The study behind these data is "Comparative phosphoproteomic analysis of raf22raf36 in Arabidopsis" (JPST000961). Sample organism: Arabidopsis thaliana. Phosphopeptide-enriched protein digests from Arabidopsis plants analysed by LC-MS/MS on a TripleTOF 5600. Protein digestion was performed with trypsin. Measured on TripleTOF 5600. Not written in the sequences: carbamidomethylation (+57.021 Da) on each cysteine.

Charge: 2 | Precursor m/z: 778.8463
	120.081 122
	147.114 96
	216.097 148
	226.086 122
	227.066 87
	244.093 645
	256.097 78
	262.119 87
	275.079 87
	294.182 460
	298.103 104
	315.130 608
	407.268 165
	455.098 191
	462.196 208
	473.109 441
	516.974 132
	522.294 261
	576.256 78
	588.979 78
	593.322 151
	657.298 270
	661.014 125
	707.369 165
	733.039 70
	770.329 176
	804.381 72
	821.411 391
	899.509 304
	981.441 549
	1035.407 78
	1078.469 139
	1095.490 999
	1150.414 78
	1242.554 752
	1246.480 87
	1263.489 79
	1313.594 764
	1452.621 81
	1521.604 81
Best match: NEAFNCNNADIFK [confident, 99%]
Modified residues: only the fixed ones | Monoisotopic mass: 1555.6725 Da | Mass error: +3.5 ppm | Explained intensity: 83% | Backbone bonds with an ion: 11 of 12
Peak identities: 120.081 imm(F), 147.114 y1, 216.097 a2, 226.086 b2-18, 227.066 b2-17, 244.093 b2, 262.119 int(FN), 275.079 int(NC), 294.182 y2, 298.103 b3-17, 315.130 b3, 407.268 y3, 462.196 b4, 522.294 y4, 593.322 y5, 657.298 y11^2, 707.369 y6, 770.329 parent-17^2, 804.381 y7-17, 821.411 y7, 981.441 y8, 1035.407 b9, 1078.469 y9-17, 1095.490 y9, 1150.414 b10, 1242.554 y10, 1246.480 b11-17, 1263.489 b11, 1313.594 y11